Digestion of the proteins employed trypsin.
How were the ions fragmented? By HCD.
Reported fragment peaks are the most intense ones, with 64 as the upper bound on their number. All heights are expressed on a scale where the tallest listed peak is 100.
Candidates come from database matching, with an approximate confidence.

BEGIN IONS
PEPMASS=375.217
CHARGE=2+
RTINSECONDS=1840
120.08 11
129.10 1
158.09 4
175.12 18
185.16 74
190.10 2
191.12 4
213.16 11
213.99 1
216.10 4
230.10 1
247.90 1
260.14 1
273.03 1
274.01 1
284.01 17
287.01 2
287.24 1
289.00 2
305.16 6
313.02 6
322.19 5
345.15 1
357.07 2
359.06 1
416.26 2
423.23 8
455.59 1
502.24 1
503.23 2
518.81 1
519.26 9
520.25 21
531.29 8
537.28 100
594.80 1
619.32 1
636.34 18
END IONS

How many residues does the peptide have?
Its length is 6 residues.

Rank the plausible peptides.
LVNTFR
Posterior probability: 0.98

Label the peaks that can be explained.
{"Imm-F": 120.08, "y1-NH3": 158.09, "y1": 175.12, "a2": 185.16, "b2": 213.16, "int. NT": 216.10, "y4-H2O^2": 260.14, "y2-NH3": 305.16, "y2": 322.19, "y3": 423.23, "y4-H2O": 519.26, "y4-NH3": 520.25, "y4": 537.28, "y5-NH3": 619.32, "y5": 636.34}

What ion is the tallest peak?
The peak at m/z 537.28 is assigned to y4, which represents the last 4 residues (NTFR), charge 1+.

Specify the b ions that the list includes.
b2.

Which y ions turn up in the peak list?
y1, y2, y3, y4 and y5.